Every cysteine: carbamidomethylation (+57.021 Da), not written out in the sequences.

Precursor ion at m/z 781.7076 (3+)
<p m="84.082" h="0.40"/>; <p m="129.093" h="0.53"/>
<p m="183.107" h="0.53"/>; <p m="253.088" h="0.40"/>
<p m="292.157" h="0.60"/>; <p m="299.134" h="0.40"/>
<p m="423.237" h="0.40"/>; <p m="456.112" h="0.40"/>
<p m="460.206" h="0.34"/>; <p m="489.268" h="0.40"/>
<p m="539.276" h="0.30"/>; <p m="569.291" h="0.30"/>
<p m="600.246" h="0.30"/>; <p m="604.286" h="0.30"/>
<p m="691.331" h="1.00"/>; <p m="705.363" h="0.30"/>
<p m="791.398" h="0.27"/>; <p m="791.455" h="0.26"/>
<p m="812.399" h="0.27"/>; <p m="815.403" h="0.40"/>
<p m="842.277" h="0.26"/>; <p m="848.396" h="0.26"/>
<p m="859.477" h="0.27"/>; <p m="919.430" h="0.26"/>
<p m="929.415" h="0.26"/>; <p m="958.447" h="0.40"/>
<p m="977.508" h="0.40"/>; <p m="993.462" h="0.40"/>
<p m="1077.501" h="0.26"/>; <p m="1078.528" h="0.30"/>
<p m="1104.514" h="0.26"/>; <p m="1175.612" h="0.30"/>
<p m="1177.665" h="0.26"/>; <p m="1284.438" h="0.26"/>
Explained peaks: {"489.268": "y4", "604.286": "y5 +D", "691.331": "y6 +S", "919.430": "y8 +EV", "1077.501": "y10 +TG", "958.447": "y9-H2O"}
Candidates: {"KYKPNM(ox)TCQVTGEVSDDNLK": "90%"}
Mods: oxidation on M6
Monoisotopic mass: 2342.0882 Da
Mass error: +5.4 ppm
Share of listed intensity explained: 21%
Cleavages seen: 5 of 19
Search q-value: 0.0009
Protein's organism: Bacillus subtilis
Observed mass: 2342.101 Da

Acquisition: organism=Bacillus subtilis. Sample details: extract: phosphopeptide enrichment. enzyme=trypsin. The mass spectrometer was TripleTOF 5600.